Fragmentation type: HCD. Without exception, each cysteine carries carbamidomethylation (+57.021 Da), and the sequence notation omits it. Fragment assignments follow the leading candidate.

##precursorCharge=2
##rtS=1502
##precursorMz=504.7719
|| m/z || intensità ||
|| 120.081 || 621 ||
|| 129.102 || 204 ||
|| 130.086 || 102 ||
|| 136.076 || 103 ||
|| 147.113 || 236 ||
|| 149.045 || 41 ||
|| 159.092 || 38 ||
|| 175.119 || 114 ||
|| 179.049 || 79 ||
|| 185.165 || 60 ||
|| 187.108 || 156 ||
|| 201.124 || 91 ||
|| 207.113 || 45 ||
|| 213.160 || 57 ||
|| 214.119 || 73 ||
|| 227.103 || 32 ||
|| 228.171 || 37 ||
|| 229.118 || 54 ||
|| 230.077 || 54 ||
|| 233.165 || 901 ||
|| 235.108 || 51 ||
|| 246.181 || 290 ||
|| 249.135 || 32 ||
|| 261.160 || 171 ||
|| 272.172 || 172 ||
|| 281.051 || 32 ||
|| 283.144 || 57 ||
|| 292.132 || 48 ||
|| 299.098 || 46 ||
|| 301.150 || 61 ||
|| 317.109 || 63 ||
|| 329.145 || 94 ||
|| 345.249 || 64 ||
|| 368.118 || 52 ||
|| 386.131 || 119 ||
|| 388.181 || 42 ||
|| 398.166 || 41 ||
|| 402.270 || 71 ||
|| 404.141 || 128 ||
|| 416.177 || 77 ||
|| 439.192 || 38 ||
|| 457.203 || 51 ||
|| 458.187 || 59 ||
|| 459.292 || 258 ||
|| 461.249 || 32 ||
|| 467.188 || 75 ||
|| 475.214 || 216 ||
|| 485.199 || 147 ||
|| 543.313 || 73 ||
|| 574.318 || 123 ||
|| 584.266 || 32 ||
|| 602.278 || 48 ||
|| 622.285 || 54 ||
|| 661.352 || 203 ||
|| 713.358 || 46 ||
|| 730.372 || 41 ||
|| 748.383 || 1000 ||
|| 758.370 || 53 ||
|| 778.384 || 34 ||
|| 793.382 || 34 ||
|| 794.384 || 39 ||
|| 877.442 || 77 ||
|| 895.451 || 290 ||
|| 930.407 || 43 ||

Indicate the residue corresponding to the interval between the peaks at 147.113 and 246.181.
Subtraction gives 99.068, which matches the residue mass of valine (V) (99.068).

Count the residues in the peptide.
Residue count: 10.

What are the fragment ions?
imm(F) 120.081
y1-H2O 129.102
y1-NH3 130.086
y1 147.113
internal FS-CO 207.113
internal GGV 214.119
y2-H2O 228.171
internal N(deam)GG 230.077
a2 233.165
internal FS 235.108
y2 246.181
b2 261.160
internal SN(deam)GG 317.109
internal N(deam)GGV 329.145
y3 345.249
y4 402.270
y5 459.292
y6 574.318
y7 661.352
y8-H2O 730.372
y8 748.383
y9-H2O 877.442
y9 895.451

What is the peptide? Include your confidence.
LFSSN(deam)GGVVK (very strong, 99%)

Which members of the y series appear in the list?
y1, y2, y3, y4, y5, y6, y7, y8 and y9.